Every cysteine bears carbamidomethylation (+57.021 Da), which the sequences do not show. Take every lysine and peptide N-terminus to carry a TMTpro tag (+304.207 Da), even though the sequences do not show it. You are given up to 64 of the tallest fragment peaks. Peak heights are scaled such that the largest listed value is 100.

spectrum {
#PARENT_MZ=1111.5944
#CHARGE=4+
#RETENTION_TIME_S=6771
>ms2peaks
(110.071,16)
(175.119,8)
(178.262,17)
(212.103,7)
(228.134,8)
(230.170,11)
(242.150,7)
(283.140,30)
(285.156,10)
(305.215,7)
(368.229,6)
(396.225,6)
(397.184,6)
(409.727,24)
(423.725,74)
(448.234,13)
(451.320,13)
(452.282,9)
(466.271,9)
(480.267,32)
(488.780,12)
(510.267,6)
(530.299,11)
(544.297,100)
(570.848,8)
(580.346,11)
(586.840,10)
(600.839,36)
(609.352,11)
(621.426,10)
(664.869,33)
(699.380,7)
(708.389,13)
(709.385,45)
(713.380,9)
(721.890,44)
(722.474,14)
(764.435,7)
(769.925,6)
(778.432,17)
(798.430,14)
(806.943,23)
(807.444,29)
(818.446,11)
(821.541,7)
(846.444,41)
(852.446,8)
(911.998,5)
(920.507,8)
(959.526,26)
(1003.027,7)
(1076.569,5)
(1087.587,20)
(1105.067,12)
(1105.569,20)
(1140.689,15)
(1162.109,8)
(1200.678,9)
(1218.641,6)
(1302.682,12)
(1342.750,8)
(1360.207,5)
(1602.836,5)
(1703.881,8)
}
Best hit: FQEHLQLQNLGINPANIGFSTLTMESDKFICIR - secure, 99%
Modified residues: only the fixed ones; Monoisotopic mass: 4442.3376 Da; Precursor error: +2.5 ppm; Share of listed intensity explained: 82%; Cleavages seen: 23 of 32; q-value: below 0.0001; Precursor neutral mass: 4442.348 Da; Order taken from the database: I12-N13, P14-A15, N16-I17, S20-L22, M24-E25, S26-D27, F29-I30, C31-I32
Peak annotations: 110.071 is imm. H, 175.119 is y(1), 212.103 is int NP, 228.134 is int NL, 242.150 is int LQ, 283.140 is int NPA, 285.156 is int NLG, 305.215 is tag ion, 396.225 is int INPA, 397.184 is int NPAN, 423.725 is b(4)²⁺, 448.234 is y(3), 452.282 is b(1), 480.267 is b(5)²⁺, 544.297 is b(6)²⁺, 570.848 is y(6)²⁺, 580.346 is b(2), 600.839 is b(7)²⁺, 664.869 is b(8)²⁺, 708.389 is y(5), 709.385 is b(3), 713.380 is b(9)-NH3²⁺, 721.890 is b(9)²⁺, 769.925 is b(10)-NH3²⁺, 778.432 is b(10)²⁺, 798.430 is b(11)-NH3²⁺, 806.943 is b(11)²⁺, 807.444 is b(11)²⁺ iso1, 818.446 is a(4), 846.444 is b(4), 852.446 is y(11)²⁺, 911.998 is b(13)-NH3²⁺, 920.507 is b(13)²⁺, 959.526 is b(5), 1003.027 is y(14)²⁺, 1076.569 is y(15)²⁺, 1087.587 is b(6), 1105.067 is y(16)²⁺, 1105.569 is y(16)²⁺ iso1, 1140.689 is y(6), 1200.678 is b(7), 1218.641 is y(18)²⁺, 1302.682 is y(20)²⁺, 1342.750 is y(8), 1602.836 is y(10), 1703.881 is y(11)

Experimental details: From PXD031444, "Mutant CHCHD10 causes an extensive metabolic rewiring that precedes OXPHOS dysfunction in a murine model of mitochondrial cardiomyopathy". The sample comes from Mus musculus. The sample: material: heart. The peptides come from proteins digested with trypsin. Acquisition: HCD on Orbitrap Fusion Lumos.